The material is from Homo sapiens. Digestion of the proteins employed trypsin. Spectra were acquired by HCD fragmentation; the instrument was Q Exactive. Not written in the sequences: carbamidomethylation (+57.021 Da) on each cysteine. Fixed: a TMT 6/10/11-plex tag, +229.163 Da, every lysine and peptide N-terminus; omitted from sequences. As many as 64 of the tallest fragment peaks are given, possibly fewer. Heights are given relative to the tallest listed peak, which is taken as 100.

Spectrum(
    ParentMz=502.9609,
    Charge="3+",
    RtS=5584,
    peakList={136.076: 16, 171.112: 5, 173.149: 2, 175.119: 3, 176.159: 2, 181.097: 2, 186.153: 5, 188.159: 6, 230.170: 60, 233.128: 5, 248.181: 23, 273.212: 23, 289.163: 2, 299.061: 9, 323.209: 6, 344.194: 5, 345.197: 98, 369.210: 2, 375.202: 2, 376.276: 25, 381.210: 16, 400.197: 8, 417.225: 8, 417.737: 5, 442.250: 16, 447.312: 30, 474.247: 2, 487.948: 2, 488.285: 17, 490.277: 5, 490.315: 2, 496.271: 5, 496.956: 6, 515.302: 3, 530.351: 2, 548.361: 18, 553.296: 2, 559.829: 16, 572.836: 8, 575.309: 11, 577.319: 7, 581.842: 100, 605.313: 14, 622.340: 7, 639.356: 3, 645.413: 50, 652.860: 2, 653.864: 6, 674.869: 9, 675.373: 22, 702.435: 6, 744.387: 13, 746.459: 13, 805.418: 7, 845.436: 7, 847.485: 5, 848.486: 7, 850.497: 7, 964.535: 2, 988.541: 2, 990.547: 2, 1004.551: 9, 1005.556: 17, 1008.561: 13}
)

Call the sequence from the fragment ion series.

For the precursor at m/z 502.9609 in charge state 3+, the neutral mass is 1505.861 Da.

Reading the y ions from the C-terminus, with water plus a proton (19.018) as the start:
y1 376.276: +357.258 = K(+229.16)
y2 447.312: +71.036 = A
y3 548.361: +101.049 = T
y4 645.413: +97.052 = P
y5 746.459: +101.046 = T
Step from the last y ion to MH+: 760.41 = a gap, left open

In the b series, reading runs from the N-terminus and begins at a proton (1.007):
b1 345.197: +344.190 = D with the terminal +229.16
b2 442.250: +97.053 = P
b3 605.313: +163.063 = Y

Across the two ladders, b 605.313 to the complement of y 746.459: 156.10 = R

Matched peptide: DPYRTPTAK. Calculated mass: 1505.861 Da.

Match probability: 99%
Peak annotations: 136.076 imm Y, 230.170 intact tag, 323.209 y4²⁺, 345.197 b1, 376.276 y1, 381.210 b4²⁺, 417.225 internal PYR, 442.250 b2, 447.312 y2, 496.956 p-H2O³⁺, 530.351 y3-H2O, 548.361 y3, 572.836 y8-H2O²⁺, 577.319 a3, 581.842 y8²⁺, 605.313 b3, 645.413 y4, 744.387 b4-NH3, 746.459 y5, 845.436 b5-NH3